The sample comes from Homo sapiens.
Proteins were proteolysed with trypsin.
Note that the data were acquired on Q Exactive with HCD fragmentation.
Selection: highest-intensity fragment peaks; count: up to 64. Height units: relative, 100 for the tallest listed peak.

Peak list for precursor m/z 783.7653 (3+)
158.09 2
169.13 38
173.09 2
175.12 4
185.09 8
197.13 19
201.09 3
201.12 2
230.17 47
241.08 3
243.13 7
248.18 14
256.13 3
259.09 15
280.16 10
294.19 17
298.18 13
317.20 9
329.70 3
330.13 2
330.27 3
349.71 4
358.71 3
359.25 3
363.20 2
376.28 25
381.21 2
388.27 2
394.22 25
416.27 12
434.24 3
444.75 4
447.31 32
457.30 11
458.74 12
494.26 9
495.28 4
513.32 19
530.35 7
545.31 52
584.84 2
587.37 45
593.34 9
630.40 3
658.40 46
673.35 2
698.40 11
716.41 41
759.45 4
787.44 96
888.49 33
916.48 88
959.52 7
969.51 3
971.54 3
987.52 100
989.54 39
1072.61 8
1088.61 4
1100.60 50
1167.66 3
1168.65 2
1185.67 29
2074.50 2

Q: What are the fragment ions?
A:
- b7, 987.52
- b5, 787.44
- b6, 916.48
- b3, 545.31
- b8, 1100.60
- cleaved tag, 230.17
- b4, 658.40
- y4-64, 587.37
- y5-64, 716.41
- y8-64, 989.54
- int PV-28, 169.13
- y7-64, 888.49
- y2, 447.31
- y10-64, 1185.67
- y1, 376.28
- int PV, 197.13
- int EE, 259.09
- int PVT, 298.18
- b2, 416.27
- int PVT-18, 280.16
- b1, 317.20
- a8, 1072.61
- int EL, 243.13
- a7, 959.52
- y3-64, 530.35
- a5, 759.45
- y9-64, 1088.61
- int EA, 201.09
- int EE-18, 241.08
- y1-17, 359.25
- b7-18, 969.51
- a4, 630.40
- int TA, 173.09
- int EEA, 330.13
- int VT, 201.12
- a2, 388.27

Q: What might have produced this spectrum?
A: (+229.16)-SVELEEALPVTTAEGM(+15.99)AK(+229.16) (confidence 0.85); else (+229.16)-SVELEEALP(+15.99)VTTAEGMAK(+229.16) (confidence 0.05)

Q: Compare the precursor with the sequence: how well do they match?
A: The expected m/z is 783.7590, making the error +8.1 ppm.